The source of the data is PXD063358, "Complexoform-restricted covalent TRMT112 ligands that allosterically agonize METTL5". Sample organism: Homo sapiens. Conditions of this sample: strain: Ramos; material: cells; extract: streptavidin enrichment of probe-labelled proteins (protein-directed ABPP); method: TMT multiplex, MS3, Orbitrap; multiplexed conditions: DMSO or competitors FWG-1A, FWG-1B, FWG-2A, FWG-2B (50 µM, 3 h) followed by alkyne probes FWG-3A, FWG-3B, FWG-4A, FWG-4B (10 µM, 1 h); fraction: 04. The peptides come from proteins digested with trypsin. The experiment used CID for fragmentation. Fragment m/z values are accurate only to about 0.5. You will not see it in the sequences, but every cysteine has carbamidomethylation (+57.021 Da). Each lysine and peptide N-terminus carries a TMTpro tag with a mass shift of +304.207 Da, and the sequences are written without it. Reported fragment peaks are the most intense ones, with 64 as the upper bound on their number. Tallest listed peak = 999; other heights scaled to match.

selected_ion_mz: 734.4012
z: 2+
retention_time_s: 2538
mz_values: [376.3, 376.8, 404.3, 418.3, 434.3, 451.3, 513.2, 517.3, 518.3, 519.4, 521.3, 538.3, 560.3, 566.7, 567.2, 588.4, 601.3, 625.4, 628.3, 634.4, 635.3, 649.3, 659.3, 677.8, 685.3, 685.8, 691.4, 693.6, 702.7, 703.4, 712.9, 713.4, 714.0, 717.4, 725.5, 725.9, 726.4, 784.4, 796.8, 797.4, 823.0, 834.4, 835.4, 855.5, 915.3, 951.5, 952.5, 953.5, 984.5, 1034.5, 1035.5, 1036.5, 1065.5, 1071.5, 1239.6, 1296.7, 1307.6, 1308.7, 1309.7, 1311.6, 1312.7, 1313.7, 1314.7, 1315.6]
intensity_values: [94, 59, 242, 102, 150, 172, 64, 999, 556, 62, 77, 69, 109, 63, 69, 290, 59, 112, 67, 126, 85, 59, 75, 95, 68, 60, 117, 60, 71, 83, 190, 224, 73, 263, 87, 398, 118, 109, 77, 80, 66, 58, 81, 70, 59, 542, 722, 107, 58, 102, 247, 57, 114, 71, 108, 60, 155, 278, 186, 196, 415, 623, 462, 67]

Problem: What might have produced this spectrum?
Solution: ESLTTDLQTR, highly likely, 95%

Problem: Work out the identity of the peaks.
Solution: 517.3 [y4], 951.5 [b6], 717.4 [b4-H2O], 404.3 [y3], 434.3 [b1], 634.4 [b3], 1034.5 [y9], 725.5 [precursor-H2O 2+], 521.3 [b2], 834.4 [y7]

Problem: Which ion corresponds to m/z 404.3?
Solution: m/z: 404.3 | Ion: y3 | Description: the last 3 residues (QTR), charge 1+